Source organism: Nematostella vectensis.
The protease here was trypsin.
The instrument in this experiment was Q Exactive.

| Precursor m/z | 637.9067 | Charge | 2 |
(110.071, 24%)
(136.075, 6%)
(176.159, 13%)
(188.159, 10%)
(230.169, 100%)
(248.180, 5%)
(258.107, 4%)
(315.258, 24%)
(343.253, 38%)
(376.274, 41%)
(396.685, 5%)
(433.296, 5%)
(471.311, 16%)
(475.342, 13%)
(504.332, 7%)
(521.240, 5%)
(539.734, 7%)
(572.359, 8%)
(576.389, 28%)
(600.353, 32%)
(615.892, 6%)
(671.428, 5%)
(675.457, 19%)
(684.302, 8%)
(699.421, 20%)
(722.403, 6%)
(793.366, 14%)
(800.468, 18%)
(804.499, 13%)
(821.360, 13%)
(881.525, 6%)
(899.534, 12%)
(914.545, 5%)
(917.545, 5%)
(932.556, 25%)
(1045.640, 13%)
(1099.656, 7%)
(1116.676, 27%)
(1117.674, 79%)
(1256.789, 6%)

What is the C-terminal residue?
Lysine, K.

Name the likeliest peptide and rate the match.
(tmt)-LQEVTVK(tmt) 99%

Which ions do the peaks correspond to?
{"intact tag": 230.169, "int(QE)": 258.107, "a1": 315.258, "b1": 343.253, "y1": 376.274, "b2": 471.311, "y2": 475.342, "a3": 572.359, "y3": 576.389, "b3": 600.353, "a4": 671.428, "y4": 675.457, "b4": 699.421, "b5": 800.468, "y5": 804.499, "b6-H2O": 881.525, "b6": 899.534, "y6-H2O": 914.545, "y6": 932.556}

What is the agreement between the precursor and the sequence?
Calculated m/z: 637.9078; error: -1.8 ppm.

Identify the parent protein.
DRBM domain-containing protein (NEMVEDRAFT_v1g101050, A7S1J7), residues 11 to 17.

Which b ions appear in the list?
b1, b2, b3, b4, b5 and b6.